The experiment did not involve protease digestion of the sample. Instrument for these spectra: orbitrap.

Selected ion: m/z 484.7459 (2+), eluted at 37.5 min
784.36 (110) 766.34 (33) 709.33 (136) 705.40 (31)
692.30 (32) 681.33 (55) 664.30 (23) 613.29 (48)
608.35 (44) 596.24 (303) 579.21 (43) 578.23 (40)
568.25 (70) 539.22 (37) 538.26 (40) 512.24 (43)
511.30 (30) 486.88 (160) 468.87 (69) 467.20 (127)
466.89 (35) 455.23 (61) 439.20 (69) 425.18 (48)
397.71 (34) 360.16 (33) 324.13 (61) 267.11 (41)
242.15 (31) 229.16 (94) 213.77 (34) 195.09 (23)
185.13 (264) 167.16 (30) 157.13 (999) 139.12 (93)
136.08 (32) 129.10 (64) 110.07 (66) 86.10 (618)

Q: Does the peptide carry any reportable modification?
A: None to report.

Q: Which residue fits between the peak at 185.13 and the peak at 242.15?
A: The two peaks differ by 57.02; this matches glycine (G), residue mass 57.02.

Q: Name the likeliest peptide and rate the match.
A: ALGNTGHEIG 99%

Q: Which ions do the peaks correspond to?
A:
m/z 86.10: imm. L/I
m/z 110.07: imm. H
m/z 157.13: a2
m/z 185.13: b2
m/z 195.09: internal-GH
m/z 242.15: b3
m/z 267.11: internal-HE
m/z 324.13: internal-GHE
m/z 425.18: internal-TGHE
m/z 455.23: y4
m/z 512.24: y5
m/z 613.29: y6
m/z 709.33: y7-H2O
m/z 784.36: y8

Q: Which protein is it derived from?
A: Dermokine (DMKN, Q6E0U4), residues 105 to 114.

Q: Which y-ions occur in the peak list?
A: y4, y5, y6 and y8.

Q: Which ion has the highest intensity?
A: Ion: a2. m/z: 157.13. Corresponds to the first 2 residues (AL), charge 1+, minus CO.

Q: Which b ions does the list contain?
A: b2 and b3.